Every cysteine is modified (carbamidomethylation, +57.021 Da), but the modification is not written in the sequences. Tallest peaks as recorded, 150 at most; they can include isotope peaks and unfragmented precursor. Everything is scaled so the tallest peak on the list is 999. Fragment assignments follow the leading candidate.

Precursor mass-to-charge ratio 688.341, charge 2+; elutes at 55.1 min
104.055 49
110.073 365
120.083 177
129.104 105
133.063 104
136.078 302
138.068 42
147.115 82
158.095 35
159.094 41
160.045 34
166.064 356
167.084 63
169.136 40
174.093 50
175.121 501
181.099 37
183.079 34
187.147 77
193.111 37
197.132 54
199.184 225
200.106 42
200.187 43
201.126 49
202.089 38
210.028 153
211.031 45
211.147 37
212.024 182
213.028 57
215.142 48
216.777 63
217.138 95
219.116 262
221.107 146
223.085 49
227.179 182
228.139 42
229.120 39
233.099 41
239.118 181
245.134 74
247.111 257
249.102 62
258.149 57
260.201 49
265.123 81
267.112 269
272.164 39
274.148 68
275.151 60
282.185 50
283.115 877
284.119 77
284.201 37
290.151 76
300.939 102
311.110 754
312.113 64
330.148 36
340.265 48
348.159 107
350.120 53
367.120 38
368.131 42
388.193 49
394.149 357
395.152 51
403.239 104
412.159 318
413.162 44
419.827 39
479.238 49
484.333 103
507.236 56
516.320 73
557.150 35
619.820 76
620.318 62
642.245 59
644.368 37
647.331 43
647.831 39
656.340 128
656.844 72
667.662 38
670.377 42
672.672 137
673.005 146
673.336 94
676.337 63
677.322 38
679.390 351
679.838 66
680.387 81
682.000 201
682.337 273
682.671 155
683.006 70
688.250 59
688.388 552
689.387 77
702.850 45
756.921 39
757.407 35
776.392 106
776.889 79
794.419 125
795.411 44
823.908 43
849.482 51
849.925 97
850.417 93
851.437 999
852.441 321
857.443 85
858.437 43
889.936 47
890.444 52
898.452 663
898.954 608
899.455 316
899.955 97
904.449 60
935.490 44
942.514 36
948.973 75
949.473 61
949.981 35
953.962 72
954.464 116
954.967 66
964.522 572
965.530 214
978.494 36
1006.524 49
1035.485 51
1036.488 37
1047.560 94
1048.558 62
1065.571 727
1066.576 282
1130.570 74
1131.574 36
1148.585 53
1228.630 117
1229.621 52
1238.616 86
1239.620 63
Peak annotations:
* 175.121 = y1
* 290.151 = y2
* 403.239 = y3
* 516.320 = y4
* 679.390 = y5
* 794.419 = y6
* 851.437 = y7
* 964.522 = y8
* 1065.571 = y9
* 1228.630 = y10
* 311.110 = b2
* 412.159 = b3
* 158.095 = y1-NH3
* 1047.560 = y9-H2O
* 247.111 = b2-CH4SO
* 348.159 = b3-CH4SO
* 394.149 = b3-H2O
* 507.236 = b4-H2O
* 283.115 = a2
* 656.340 = precursor-CH4SO^2+
* 187.147 = internal TI-CO
* 197.132 = internal TI-H2O
* 199.184 = internal LL-CO
* 201.126 = internal LD-CO
* 215.142 = internal TI
* 227.179 = internal LL
* 229.120 = internal LD
* 265.123 = internal YT
* 272.164 = internal TIG
* 104.055 = immonium M
* 136.078 = immonium Y
* 200.187 = internal LL-CO isotope
* 284.119 = a2 isotope
* 312.113 = b2 isotope
* 395.152 = b3-H2O isotope
* 413.162 = b3 isotope
* 656.844 = precursor-CH4SO^2+ isotope
* 680.387 = y5 isotope
* 852.441 = y7 isotope
* 965.530 = y8 isotope
* 1048.558 = y9-H2O isotope
* 1066.576 = y9 isotope
Interpretation: M[+15.9949]YTIGDYLLDR
ID confidence: very strong, 99%
Close rivals: none in contention
Theoretical neutral mass: 1374.6490 Da
Backbone bonds with an ion: 10 of 10
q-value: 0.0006
Neutral mass: 1374.667 Da
Order not fixed by the main ion series: none

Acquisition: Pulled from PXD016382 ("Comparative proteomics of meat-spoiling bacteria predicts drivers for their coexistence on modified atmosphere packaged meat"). Sample details: material: bacterial cells; medium: meat simulation medium; time: exponential growth phase. Enzyme: trypsin. These are HCD spectra acquired on Q Exactive HF-X.